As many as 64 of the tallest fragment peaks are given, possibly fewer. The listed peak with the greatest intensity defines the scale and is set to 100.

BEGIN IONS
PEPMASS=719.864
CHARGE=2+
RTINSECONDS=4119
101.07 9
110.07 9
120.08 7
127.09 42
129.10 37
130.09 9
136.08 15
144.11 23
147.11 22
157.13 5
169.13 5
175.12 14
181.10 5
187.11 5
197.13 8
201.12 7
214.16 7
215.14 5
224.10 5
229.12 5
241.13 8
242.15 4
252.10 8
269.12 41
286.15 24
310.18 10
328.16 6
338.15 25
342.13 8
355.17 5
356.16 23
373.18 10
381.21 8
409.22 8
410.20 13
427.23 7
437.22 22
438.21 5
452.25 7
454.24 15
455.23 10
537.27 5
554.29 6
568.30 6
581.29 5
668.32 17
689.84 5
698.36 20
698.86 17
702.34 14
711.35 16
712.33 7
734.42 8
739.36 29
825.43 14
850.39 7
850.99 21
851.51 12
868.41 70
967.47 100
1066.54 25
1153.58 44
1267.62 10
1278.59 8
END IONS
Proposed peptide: (+43.01)-KNSVVEASEAAYK
Reliability: 95%
Also possible: none
Modified residues: carbamylation on the N-terminus
Formula: C61H99N17O23
Protein: 14-3-3 protein eta (YWHAH, Q04917)
Residues: 143-155
Taxon: Homo sapiens
Observed mass: 1437.713 Da
Order not fixed by the main ion series: none
Peaks accounted for: 129.10 y_1-H2O; 130.09 y_1-NH3; 136.08 immonium Y; 144.11 a_1; 147.11 y_1; 187.11 int(SV); 201.12 int(VE-CO); 229.12 int(VE); 269.12 b_2-NH3; 286.15 b_2; 310.18 y_2; 356.16 b_3-NH3; 373.18 b_3; 381.21 y_3; 452.25 y_4; 454.24 b_4-H2O; 455.23 b_4-NH3; 554.29 b_5-NH3; 581.29 y_5; 668.32 y_6; 711.35 precursor-NH3++; 739.36 y_7; 850.39 y_8-H2O; 868.41 y_8; 967.47 y_9; 1066.54 y_10; 1153.58 y_11; 1267.62 y_12

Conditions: In terms of species, the sample is from Homo sapiens. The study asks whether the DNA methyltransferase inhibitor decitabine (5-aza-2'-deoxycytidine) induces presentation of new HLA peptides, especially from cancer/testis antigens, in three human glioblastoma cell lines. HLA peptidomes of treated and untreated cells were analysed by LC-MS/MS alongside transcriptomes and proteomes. Conditions of this sample: material: glioblastoma cell line cells. Frag. method: HCD.